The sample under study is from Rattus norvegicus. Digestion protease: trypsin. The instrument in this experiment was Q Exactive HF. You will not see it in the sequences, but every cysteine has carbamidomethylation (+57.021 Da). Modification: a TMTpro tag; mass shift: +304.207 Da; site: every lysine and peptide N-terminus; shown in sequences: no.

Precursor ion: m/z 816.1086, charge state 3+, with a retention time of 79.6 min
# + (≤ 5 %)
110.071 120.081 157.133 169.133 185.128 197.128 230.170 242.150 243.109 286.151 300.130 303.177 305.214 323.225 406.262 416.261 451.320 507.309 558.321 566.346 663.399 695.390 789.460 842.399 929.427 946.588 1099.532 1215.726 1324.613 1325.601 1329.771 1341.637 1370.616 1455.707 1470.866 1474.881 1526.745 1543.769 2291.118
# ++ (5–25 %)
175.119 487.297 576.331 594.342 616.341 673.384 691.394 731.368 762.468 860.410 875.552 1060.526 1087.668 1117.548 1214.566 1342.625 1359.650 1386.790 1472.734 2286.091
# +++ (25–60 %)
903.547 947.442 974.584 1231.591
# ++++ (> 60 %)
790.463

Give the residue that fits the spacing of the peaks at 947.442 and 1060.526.
The gap comes to 113.084. The residue that fits is leucine or isoleucine (L/I), residue mass 113.084.

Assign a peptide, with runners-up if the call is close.
TTSPVIALQNGLSEDEALQR
Match probability: 99%

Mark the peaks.
internal IA-CO 157.133, internal PV-CO 169.133, y1+ 175.119, internal IA 185.128, internal PV 197.128, internal LQ 242.150, internal QN 243.109, y2-NH3+ 286.151, internal QNG 300.130, y2+ 303.177, whole tag 305.214, b1+ 406.262, y3+ 416.261, y4+ 487.297, b2+ 507.309, a3+ 566.346, b3-H2O+ 576.331, b3+ 594.342, y5+ 616.341, a4+ 663.399, b4-H2O+ 673.384, b4+ 691.394, y6+ 731.368, a5+ 762.468, b5+ 790.463, y7-H2O+ 842.399, y7+ 860.410, a6+ 875.552, b6+ 903.547, y8-H2O+ 929.427, a7+ 946.588, y8+ 947.442, b7+ 974.584, y9+ 1060.526, b8+ 1087.668, y10-H2O+ 1099.532, y10+ 1117.548, y11-NH3+ 1214.566, b9+ 1215.726, y11+ 1231.591, b10+ 1329.771, y12-H2O+ 1341.637, y12-NH3+ 1342.625, y12+ 1359.650, b11+ 1386.790, y13-NH3+ 1455.707, y13+ 1472.734, y14-NH3+ 1526.745, y14+ 1543.769

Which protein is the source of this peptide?
AN1-type zinc finger protein 2B (Zfand2b, Q4KLG9), residues 185 to 204.

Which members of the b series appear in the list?
b1, b2, b3, b4, b5, b6, b7, b8, b9, b10 and b11.

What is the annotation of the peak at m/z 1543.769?
The ion y14+ accounts for m/z 1543.769: the last 14 residues (ALQNGLSEDEALQR), charge 1+.

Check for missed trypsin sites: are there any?
Missed cleavages: none.